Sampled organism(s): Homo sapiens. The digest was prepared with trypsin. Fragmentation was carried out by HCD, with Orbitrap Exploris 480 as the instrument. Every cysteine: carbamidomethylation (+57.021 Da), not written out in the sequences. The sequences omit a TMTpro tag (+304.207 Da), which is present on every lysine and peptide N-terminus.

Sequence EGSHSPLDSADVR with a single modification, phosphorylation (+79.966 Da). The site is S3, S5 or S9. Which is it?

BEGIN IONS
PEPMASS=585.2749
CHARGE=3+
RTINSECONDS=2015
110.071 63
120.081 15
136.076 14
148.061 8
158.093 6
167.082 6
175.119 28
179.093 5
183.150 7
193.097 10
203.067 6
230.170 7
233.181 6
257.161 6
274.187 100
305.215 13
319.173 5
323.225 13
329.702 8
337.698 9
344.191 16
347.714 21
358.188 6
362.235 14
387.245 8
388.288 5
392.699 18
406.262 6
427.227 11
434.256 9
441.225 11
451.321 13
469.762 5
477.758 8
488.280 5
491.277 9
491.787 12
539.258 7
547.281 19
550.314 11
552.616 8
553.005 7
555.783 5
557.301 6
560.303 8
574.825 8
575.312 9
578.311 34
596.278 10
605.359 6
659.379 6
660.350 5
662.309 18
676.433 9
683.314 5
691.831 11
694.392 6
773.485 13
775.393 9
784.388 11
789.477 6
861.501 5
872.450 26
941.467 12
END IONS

The modification is placed on S5, which gives EGSHS(ph)PLDSADVR. The evidence from b4(2+) at 358.188 and b3 at 578.311 fits S5 and not S3. The assignment to S5 agrees with y5 at 547.281, y6 at 662.309 and y8 at 872.450, while the assignment to S9 does not.

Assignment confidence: confident
Peaks accounted for: 274.187 [y2], 110.071 [immonium H], 578.311 [b3], 175.119 [y1], 872.450 [y8], 547.281 [y5], 662.309 [y6], 392.699 [b5-H3PO4(2+)], 305.215 [cleaved tag], 941.467 [y9-H3PO4], 550.314 [a3], 441.225 [b6-H3PO4(2+)], 691.831 [b11-H3PO4(2+)], 784.388 [b5-H3PO4], 491.277 [b2], 434.256 [b1], 775.393 [y7], 560.303 [b3-H2O], 552.616 [precursor-H3PO4(3+)], 257.161 [y2-NH3], 203.067 [int. DS], 406.262 [a1], 358.188 [b4(2+)], 158.093 [y1-NH3]